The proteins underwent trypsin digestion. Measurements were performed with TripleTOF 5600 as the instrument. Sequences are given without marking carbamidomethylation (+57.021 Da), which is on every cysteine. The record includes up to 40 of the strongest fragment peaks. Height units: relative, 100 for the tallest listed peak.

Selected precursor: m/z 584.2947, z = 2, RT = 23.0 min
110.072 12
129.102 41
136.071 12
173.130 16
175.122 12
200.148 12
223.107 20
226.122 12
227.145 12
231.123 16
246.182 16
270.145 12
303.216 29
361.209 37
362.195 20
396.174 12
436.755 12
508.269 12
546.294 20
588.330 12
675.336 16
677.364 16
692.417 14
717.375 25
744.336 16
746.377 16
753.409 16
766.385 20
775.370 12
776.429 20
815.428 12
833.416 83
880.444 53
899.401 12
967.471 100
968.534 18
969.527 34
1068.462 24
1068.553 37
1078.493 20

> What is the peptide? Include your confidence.
* VTSYENIDVK (prob. 99%)

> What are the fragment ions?
y1-H2O 129.102
a2 173.130
y2 246.182
b3-H2O 270.145
y3 361.209
y5 588.330
y6 717.375
y7 880.444
y8 967.471

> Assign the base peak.
That's y8 at m/z 967.471, in other words the last 8 residues (SYENIDVK), charge 1+.

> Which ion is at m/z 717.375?
The peak at m/z 717.375 belongs to y6, i.e. the last 6 residues (ENIDVK), charge 1+.

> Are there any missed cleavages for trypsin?
None were missed.

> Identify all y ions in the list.
y2, y3, y5, y6, y7 and y8.